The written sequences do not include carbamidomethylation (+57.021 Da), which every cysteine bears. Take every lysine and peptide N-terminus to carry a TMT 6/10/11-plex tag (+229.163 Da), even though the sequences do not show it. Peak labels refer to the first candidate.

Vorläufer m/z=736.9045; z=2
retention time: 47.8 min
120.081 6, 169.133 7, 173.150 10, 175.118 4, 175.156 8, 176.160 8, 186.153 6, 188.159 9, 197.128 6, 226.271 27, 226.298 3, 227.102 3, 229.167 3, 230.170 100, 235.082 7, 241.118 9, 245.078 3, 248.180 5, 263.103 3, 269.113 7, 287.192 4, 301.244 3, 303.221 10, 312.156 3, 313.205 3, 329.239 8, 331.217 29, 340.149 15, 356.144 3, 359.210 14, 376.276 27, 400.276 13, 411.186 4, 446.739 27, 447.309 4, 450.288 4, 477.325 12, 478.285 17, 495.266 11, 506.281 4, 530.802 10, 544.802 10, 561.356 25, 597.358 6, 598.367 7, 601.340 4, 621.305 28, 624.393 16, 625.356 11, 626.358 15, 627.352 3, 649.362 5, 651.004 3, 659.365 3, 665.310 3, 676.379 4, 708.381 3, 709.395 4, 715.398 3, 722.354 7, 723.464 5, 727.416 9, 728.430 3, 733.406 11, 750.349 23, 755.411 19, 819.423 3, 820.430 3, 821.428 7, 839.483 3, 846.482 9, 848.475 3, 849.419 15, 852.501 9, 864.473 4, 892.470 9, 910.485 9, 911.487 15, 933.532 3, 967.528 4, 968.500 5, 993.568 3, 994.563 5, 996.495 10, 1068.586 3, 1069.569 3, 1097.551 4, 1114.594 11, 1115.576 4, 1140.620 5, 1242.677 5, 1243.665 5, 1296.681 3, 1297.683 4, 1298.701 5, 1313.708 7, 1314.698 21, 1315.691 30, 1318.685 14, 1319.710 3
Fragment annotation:
m/z 376.276: y1
m/z 477.325: y2
m/z 624.393: y3
m/z 723.464: y4
m/z 852.501: y5
m/z 967.528: y6
m/z 1114.594: y7
m/z 359.210: b1
m/z 506.281: b2
m/z 621.305: b3
m/z 750.349: b4
m/z 849.419: b5
m/z 996.495: b6
m/z 1097.551: b7
m/z 331.217: a1
m/z 478.285: a2
m/z 722.354: a4
m/z 821.428: a5
m/z 120.081: imm F
m/z 230.170: intact tag
Best hit: EFDEVFTK (confidence 0.99)
PTMs: only the fixed ones; Chemical formula: C63[13C]8H107N11[15N]2O20; Precursor error: -1.4 ppm; Backbone bonds with an ion: 7 of 7; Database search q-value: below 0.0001; From protein: Coiled-coil domain-containing protein 117 (CCDC117, Q8IWD4); Position in protein: 188-195; Observed mass: 1471.794 Da

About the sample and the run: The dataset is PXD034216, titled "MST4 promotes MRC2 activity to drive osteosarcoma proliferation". Species sampled: Homo sapiens. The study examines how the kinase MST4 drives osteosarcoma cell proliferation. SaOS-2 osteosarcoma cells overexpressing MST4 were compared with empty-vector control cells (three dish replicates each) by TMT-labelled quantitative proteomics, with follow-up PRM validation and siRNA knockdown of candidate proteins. Sample conditions: strain: SaOS-2; material: osteosarcoma cells; tmt mix: MST4 overexpression and empty vector control, three replicates each. Enzymatic digestion was performed using trypsin. Data were collected with HCD fragmentation on Orbitrap Fusion.